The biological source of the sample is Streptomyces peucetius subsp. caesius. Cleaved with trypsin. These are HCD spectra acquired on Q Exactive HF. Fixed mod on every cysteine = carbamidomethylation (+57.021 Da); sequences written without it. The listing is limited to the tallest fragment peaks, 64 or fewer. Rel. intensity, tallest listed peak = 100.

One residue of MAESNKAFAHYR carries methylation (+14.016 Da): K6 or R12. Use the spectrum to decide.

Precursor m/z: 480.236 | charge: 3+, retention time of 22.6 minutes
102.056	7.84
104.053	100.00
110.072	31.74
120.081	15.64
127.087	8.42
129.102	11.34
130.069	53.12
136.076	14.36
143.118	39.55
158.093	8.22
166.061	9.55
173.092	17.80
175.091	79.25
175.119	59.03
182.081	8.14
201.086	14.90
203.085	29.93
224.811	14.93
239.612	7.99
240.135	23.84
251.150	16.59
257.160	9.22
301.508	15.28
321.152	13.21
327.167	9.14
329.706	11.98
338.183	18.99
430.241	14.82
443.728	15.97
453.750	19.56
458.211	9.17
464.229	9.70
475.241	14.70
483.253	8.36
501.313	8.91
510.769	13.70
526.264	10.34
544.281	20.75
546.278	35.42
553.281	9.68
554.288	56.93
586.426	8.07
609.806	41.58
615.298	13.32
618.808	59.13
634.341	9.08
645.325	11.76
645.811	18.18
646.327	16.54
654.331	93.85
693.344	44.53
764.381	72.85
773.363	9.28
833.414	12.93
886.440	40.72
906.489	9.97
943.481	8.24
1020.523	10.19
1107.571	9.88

The ion evidence from y1 at 175.119, y5 at 693.344 and y6 at 764.381 matches a modified K6 and not a modification on R12. The modified site is K6, giving MAESNK[+14.0157]AFAHYR.

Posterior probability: 90%
Peak identities:
102.056 immonium E
104.053 immonium M
110.072 immonium H
120.081 immonium F
136.076 immonium Y
158.093 y1-17
173.092 int AE-28
175.091 a2
175.119 y1
201.086 int AE
203.085 b2
257.160 int NK[+14.0157]
321.152 y2-17
338.183 y2
453.750 y7^2
458.211 y3-17
475.241 y3
510.769 y8^2
546.278 y4
554.288 y9^2
609.806 y10-18^2
618.808 y10^2
645.325 y11-18^2
645.811 y11-17^2
654.331 y11^2
693.344 y5
764.381 y6
906.489 y7
1107.571 y9